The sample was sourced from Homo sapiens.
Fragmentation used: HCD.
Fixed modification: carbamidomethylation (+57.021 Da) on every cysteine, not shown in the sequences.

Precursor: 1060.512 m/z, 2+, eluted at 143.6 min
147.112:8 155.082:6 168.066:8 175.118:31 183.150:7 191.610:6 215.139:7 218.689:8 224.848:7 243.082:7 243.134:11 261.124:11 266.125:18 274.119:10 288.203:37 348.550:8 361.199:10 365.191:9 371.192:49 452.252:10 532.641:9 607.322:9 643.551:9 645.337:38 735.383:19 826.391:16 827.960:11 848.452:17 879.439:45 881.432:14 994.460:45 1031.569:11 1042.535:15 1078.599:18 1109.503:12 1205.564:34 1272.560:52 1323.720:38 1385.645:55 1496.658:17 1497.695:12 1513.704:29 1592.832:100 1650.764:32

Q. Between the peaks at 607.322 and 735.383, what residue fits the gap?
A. It works out to 128.061, which fits glutamine (Q) (residue mass 128.059).

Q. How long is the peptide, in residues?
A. Its length is 17 residues.

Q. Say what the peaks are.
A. y1 175.12 | y2 288.20 | y5 645.34 | y7 879.44 | y8 994.46 | y9 1109.50 | y10 1272.56 | y11 1385.65 | y12 1513.70 | y13 1650.76 | b2 243.13 | b3 371.19 | b5 607.32 | b6 735.38 | b7 848.45 | y12-NH3 1496.66 | b4-H2O 452.25 | a2 215.14 | internal HQ 266.13 | internal QVH 365.19

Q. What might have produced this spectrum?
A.
  LEQVHQLYDDSFPMEIR (prob. 99%)

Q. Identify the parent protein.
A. Signal transducer and activator of transcription 1-alpha/beta (STAT1, P42224), residues 15 to 31.

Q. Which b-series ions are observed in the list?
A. b2, b3, b5, b6 and b7.

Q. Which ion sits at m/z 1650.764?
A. m/z 1650.764: y13, the last 13 residues (HQLYDDSFPMEIR), charge 1+.